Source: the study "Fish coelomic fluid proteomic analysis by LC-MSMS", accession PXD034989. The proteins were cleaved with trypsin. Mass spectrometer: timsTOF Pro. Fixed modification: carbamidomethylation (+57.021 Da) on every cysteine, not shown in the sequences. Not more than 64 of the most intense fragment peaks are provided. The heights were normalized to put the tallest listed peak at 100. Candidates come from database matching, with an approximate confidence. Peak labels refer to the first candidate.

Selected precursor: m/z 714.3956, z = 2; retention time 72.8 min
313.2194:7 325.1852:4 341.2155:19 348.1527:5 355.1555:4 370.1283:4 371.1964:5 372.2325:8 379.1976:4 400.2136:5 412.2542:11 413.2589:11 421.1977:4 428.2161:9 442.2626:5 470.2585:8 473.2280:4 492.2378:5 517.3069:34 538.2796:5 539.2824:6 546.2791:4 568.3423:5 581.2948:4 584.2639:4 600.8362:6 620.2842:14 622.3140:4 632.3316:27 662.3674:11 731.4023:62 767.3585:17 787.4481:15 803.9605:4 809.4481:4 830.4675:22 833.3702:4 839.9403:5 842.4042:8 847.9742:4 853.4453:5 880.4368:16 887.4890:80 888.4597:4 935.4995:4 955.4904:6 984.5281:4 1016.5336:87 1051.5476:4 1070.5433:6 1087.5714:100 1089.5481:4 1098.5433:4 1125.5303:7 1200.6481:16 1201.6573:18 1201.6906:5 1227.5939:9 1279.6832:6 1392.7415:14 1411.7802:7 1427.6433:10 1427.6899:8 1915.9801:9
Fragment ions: y4 at 517.3069; y5 +D at 632.3316; y6 +V at 731.4023; y7 +V at 830.4675; y8 +G at 887.4890; y9 +E at 1016.5336; y10 +A at 1087.5714; y11 +L at 1200.6481; y11²⁺ at 600.8362; b3 +NLL at 341.2155; b4 +A at 412.2542; y10-NH3 at 1070.5433; b6-NH3 at 581.2948; a3 at 313.2194; y11 isotope at 1201.6573
Candidate: NLLAEGVVDQLTR (confidence 0.99)
PTMs: none
Molecular formula: C61H106N18O21
Monoisotopic mass: 1426.7780 Da
Error: -0.9 ppm
Matched intensity: 61%
Bond coverage: 8 of 12
Residues whose order the peaks leave open: N1-L2, Q10-R13